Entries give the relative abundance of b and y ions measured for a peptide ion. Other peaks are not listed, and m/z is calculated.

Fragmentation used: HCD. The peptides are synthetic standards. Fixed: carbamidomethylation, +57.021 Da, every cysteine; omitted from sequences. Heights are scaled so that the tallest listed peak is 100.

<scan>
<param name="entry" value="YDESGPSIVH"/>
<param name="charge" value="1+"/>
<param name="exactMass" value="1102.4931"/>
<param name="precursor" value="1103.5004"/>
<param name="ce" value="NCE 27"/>
<mz>156.08 255.15 279.10 368.23 408.14 455.26 495.17 552.19 552.31 609.34 649.25 696.37 736.28 825.41 849.36 940.44 948.43</mz>
<abundance>44 64 4 24 10 4 9 14 79 62 6 64 27 100 69 11 87</abundance>
<label>"y1" "y2" "b2" "y3" "b3" "y4" "b4" "b5" "y5" "y6" "b6" "y7" "b7" "y8" "b8" "y9" "b9"</label>
</scan>

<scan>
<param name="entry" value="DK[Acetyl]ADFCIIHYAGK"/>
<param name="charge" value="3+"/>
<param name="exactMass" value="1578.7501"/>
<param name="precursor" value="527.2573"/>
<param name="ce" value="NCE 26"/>
<mz>147.11 204.13 275.17 286.14 288.15 344.69 357.18 438.23 472.20 481.25 554.78 575.29 612.30 619.27 647.82 688.38 732.87 779.30 801.46 961.49 1108.56</mz>
<abundance>2 4 3 23 2 2 6 7 2 9 24 13 33 1 100 13 1 2 7 5 1</abundance>
<label>"y1" "y2" "y3" "b2" "y5^2+" "y6^2+" "b3" "y4" "b4" "y8^2+" "y9^2+" "y5" "y10^2+" "b5" "y11^2+" "y6" "y12^2+" "b6" "y7" "y8" "y9"</label>
</scan>

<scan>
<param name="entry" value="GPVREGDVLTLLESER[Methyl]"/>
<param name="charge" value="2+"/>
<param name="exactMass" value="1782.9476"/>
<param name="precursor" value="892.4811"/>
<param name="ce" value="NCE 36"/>
<mz>155.08 189.13 254.15 405.21 410.25 512.77 534.25 539.29 647.34 711.34 760.42 765.91 810.41 861.47 863.97 923.49 974.55 1024.54 1073.62 1137.63 1245.67 1250.71 1374.71 1379.75 1595.83</mz>
<abundance>28 62 5 38 7 9 4 4 4 100 5 14 7 25 4 5 21 16 78 18 27 6 28 24 15</abundance>
<label>"b2" "y1" "b3" "y3" "b4" "b10^2+" "y4" "b5" "y5" "b7" "y6" "y13^2+" "b8" "y7" "y15^2+" "b9" "y8" "b10" "y9" "b11" "y11" "b12" "y12" "b13" "b15"</label>
</scan>

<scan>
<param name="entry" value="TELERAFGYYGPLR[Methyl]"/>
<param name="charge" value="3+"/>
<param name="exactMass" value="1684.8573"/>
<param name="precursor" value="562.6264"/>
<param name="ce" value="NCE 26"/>
<mz>189.13 200.14 228.65 231.10 310.18 344.18 350.68 399.27 452.73 456.29 534.26 607.33 619.36 629.33 671.85 700.36 728.39 782.42 792.91 839.44 847.43 904.45 1067.52</mz>
<abundance>2 3 2 20 6 1 1 10 1 32 2 4 22 1 18 3 100 2 12 6 3 11 13</abundance>
<label>"y1" "y3^2+" "y4^2+" "b2" "y5^2+" "b3" "b6^2+" "y3" "b8^2+" "y4" "b9^2+" "y10^2+" "y5" "b5" "y11^2+" "b6" "y12^2+" "y6" "y13^2+" "y7" "b7" "b8" "b9"</label>
</scan>

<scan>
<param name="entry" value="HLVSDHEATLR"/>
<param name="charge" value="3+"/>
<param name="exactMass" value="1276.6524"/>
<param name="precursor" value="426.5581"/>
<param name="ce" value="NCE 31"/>
<mz>175.12 251.15 288.20 345.17 350.22 363.70 389.25 409.69 421.21 437.25 445.21 460.29 464.73 495.74 514.26 552.28 570.80 589.33 689.34 726.39 841.42 928.45</mz>
<abundance>45 60 7 51 11 45 24 24 15 4 7 100 42 4 47 69 25 85 5 13 5 16</abundance>
<label>"y1" "b2" "y2" "b6^2+" "b3" "y6^2+" "y3" "b7^2+" "y7^2+" "b4" "b8^2+" "y4" "y8^2+" "b9^2+" "y9^2+" "b5" "y10^2+" "y5" "b6" "y6" "y7" "y8"</label>
</scan>

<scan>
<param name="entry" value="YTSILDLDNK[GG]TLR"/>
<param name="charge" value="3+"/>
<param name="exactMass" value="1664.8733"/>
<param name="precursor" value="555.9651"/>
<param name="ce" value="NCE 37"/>
<mz>175.12 265.12 288.20 316.20 373.22 389.25 430.73 487.27 601.33 631.39 745.43 860.46 973.54 1088.57 1201.65</mz>
<abundance>24 17 11 3 3 31 4 12 6 22 57 100 55 65 35</abundance>
<label>"y1" "b2" "y2" "y4^2+" "y5^2+" "y3" "y6^2+" "y7^2+" "y9^2+" "y4" "y5" "y6" "y7" "y8" "y9"</label>
</scan>

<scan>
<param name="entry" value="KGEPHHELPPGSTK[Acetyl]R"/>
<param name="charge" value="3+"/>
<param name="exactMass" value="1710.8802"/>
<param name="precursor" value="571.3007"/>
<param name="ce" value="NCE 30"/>
<mz>175.12 315.17 343.67 344.19 392.72 408.19 449.26 464.74 513.26 533.30 549.28 561.79 582.31 590.33 650.84 686.34 687.38 699.37 784.43 792.40 815.38 897.52 928.46 1026.56</mz>
<abundance>1 2 5 12 100 26 1 36 20 1 6 1 4 6 1 3 42 5 43 10 5 6 34 3</abundance>
<label>"y1" "b3" "b6^2+" "y6^2+" "y7^2+" "b7^2+" "y8^2+" "b8^2+" "b9^2+" "y4" "b5" "b10^2+" "y10^2+" "y5" "y11^2+" "b6" "y6" "y12^2+" "y7" "y14^2+" "b7" "y8" "b8" "y9"</label>
</scan>